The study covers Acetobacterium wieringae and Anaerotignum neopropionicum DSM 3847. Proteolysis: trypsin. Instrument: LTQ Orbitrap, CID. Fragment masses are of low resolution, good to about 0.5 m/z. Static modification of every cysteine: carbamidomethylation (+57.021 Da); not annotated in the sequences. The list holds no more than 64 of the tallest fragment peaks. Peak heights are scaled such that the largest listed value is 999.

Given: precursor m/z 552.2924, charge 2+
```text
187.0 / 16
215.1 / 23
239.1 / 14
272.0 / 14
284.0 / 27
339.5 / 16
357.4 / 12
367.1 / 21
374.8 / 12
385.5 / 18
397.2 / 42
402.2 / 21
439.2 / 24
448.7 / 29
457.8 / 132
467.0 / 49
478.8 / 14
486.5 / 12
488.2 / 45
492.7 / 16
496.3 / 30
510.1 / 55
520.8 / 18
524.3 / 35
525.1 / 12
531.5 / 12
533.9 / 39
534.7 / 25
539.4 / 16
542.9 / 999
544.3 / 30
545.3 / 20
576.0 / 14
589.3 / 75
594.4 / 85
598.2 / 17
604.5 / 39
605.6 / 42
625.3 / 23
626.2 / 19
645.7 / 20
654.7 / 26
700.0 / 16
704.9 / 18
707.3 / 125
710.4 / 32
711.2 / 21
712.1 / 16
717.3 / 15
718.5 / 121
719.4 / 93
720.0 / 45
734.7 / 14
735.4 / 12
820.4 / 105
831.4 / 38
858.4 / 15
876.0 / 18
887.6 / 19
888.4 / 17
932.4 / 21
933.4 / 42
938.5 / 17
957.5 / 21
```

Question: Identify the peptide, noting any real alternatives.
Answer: GLIIIDDGCK
Assignment confidence: near certain

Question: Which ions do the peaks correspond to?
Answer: 594.4 is y5; 707.3 is y6; 820.4 is y7; 933.4 is y8; 284.0 is b3; 397.2 is b4; 625.3 is b6; 957.5 is b9; 542.9 is parent-H2O++

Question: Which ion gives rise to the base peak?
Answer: Identity of m/z 542.9: parent-H2O++ - the whole peptide after loss of water.